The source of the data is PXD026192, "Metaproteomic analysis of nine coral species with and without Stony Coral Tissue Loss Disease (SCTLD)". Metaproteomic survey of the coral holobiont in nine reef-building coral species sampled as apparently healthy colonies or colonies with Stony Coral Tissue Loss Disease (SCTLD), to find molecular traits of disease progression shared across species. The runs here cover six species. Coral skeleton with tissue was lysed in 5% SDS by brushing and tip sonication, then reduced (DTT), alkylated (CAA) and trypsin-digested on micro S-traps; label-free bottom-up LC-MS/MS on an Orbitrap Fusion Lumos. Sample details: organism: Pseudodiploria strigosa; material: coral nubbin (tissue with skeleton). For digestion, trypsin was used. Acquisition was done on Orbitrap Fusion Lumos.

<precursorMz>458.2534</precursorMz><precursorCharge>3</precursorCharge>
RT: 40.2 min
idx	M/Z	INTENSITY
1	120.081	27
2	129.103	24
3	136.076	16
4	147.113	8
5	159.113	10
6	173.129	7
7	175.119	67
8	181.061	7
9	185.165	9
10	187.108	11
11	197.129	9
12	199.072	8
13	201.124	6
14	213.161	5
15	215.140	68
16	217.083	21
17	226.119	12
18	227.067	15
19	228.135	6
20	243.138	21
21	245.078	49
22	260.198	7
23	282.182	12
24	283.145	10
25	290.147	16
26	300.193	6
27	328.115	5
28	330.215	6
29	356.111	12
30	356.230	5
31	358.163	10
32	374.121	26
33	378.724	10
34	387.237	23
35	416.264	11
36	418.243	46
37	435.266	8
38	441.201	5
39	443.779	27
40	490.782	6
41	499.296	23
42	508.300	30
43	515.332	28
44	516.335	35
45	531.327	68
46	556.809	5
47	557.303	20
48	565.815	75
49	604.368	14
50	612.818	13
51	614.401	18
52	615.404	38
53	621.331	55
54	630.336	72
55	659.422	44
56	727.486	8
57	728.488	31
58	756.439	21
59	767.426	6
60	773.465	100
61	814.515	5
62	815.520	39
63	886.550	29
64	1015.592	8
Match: IEDEINKLKDR
Confidence: 99%
Mass error: +1.9 ppm
Explained intensity: 68%
Backbone bonds with an ion: 10 of 10
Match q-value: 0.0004
Stretches of unproven order: none
Peak identities: 175.12 y1 | 290.15 y2 | 418.24 y3 | 531.33 y4 | 659.42 y5 | 330.22 y5^2 | 773.47 y6 | 387.24 y6^2 | 886.55 y7 | 443.78 y7^2 | 1015.59 y8 | 508.30 y8^2 | 565.82 y9^2 | 630.34 y10^2 | 243.14 b2 | 358.16 b3 | 756.44 y6-17 | 378.72 y6-17^2 | 435.27 y7-17^2 | 499.30 y8-18^2 | 556.81 y9-18^2 | 557.30 y9-17^2 | 621.33 y10-18^2 | 215.14 a2 | 217.08 int ED-28 | 227.07 int ED-18 | 228.14 int IN | 245.08 int ED | 356.11 int EDE-18 | 356.23 int INK | 374.12 int EDE
Likely co-fragmented peptide: VSLVVLQR [z=2] - 187.11 b2 | 300.19 b3 | 416.26 y3 | 515.33 y4 | 614.40 y5 | 727.49 y6 | 814.52 y7